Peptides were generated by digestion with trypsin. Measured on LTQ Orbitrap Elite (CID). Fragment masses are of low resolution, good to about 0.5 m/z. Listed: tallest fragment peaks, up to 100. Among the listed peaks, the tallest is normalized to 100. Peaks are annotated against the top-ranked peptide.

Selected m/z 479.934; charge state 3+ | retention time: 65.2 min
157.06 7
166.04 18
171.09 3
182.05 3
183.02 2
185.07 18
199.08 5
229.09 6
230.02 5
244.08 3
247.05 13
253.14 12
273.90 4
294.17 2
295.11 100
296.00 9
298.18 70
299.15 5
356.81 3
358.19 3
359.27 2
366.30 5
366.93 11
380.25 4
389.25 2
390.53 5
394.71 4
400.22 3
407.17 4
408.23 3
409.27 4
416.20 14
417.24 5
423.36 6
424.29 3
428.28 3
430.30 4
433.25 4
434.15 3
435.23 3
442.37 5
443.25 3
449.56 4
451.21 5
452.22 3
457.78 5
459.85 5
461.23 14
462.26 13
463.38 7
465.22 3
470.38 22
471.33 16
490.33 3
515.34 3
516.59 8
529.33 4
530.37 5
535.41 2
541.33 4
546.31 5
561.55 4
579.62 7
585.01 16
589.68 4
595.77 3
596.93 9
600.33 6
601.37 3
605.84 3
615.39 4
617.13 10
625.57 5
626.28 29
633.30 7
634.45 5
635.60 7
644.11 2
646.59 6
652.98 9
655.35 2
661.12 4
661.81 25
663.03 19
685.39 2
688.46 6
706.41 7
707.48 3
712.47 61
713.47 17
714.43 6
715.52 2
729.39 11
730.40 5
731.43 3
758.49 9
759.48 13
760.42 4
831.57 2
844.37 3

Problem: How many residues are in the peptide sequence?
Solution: Its length is 13 residues.

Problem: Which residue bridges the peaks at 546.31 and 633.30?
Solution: Gap: 86.99 | Match: serine (S) | Residue mass: 87.03

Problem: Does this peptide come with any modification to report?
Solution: Nope.

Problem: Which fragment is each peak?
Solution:
171.09,b2
366.93,y6++
407.17,b4
409.27,y3
546.31,y4
585.01,y10++
596.93,b11++
633.30,y5
706.41,b7
707.48,b7 isotope

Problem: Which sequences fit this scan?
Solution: LGVHIADVSHYVK (0.99)

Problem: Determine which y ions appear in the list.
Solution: y3, y4, y5, y6 and y10.